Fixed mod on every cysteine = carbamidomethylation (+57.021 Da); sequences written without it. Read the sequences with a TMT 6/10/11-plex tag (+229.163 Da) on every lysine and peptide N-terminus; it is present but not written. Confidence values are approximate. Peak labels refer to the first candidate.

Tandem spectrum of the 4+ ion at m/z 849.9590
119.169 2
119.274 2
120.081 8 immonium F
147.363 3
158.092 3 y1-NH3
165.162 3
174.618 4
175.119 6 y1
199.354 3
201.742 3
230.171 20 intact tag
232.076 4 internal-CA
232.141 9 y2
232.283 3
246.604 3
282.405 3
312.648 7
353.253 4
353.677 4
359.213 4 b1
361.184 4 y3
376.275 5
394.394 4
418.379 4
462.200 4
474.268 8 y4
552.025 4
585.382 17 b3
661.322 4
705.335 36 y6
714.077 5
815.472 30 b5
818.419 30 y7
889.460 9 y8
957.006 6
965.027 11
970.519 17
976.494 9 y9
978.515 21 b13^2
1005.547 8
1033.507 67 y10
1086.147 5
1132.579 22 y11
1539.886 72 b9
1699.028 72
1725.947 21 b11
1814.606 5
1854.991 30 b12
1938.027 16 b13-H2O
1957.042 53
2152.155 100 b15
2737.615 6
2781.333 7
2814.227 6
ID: ELLTEFGYKGEETPVIVGSALCALEGR [near certain]
Mods: only the fixed ones | Molecular formula: C146[13C]8H248N34[15N]2O47S | Theoretical neutral mass: 3395.8052 Da | Error: +0.5 ppm | Bond coverage: 18 of 26 | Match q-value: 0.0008 | Protein: Elongation factor Tu, mitochondrial (TUFM, P49411) | Taxon: Homo sapiens | Measured neutral mass: 3395.807 Da

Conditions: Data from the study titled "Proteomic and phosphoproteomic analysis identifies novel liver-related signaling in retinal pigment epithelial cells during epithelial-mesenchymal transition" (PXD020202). Species sampled: Homo sapiens. The sample: strain: hiPSC-derived retinal pigment epithelium (from IMR-90 fibroblast iPSCs); material: cells. The proteins had been digested by trypsin. The measurements were made on Q Exactive. Processing: isotope clusters collapsed and converted to charge 1; other peaks left as measured.